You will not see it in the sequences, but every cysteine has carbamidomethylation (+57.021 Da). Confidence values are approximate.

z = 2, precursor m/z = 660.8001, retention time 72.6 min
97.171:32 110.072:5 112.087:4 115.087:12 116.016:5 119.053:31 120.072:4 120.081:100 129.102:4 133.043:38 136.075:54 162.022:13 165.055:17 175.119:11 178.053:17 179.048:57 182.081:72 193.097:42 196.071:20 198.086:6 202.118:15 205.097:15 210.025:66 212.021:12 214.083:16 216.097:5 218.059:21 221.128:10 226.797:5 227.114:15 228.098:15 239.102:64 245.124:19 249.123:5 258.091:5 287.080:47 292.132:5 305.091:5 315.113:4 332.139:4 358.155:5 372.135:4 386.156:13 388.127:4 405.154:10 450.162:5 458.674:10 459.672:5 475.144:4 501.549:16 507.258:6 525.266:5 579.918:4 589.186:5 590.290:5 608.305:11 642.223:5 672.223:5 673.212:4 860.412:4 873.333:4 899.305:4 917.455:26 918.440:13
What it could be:
  GCSVPTGPATTIC (prob. 70%)
Fragment matches: 179.048 -> y1, 287.080 -> b3-H2O, 133.043 -> imm C(cam), 218.059 -> b2, 292.132 -> y2, 305.091 -> b3

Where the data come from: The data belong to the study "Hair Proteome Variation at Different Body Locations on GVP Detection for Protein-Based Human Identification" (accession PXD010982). Source species: Homo sapiens. Recorded for this sample: material: hair. The digesting enzyme was trypsin. MS instrument: Q Exactive | fragmentation: HCD.